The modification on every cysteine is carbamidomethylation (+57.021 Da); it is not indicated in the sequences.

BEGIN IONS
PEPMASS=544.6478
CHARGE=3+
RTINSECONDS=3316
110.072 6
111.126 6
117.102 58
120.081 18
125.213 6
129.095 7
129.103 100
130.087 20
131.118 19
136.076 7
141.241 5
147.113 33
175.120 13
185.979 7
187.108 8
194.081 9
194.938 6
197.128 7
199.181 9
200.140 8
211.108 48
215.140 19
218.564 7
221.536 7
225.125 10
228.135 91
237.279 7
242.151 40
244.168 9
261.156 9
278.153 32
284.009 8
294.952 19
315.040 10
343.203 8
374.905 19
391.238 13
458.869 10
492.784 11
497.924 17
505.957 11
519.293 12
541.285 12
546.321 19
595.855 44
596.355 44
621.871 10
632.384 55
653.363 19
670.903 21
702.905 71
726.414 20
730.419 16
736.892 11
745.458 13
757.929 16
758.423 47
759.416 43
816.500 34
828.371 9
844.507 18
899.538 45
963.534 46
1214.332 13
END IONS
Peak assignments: 129.10 [y1-H2O+], 130.09 [y1-NH3+], 147.11 [y1+], 200.14 [a2+], 211.11 [b2-NH3+], 228.14 [b2+], 242.15 [int. LQ], 278.15 [y2+], 391.24 [y3+], 519.29 [y4+], 546.32 [y9++], 595.86 [y10++], 596.36 [y10++ isotope], 632.38 [y5+], 653.36 [y11++], 670.90 [y12-CH4SO++], 702.91 [y12++], 745.46 [y6+], 757.93 [y13-H2O++], 758.42 [y13-NH3++], 816.50 [y7+], 899.54 [y8-CH4SO+], 963.53 [y8+]
ID: VQVDVKM(+15.99)AILQIMK - very high, 99%
Modifications: oxidation on M7 | Formula: C72H130N18O20S2 | Theoretical neutral mass: 1630.9150 Da | Matched intensity: 63% | Backbone bonds with an ion: 12 of 13 | Protein match: Transcription intermediary factor 1-beta (TRIM28, Q13263) | Taxon: Homo sapiens | Observed mass: 1630.922 Da

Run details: Organism(s): Homo sapiens. The protease used was trypsin. The technique used to fragment the peptides was HCD.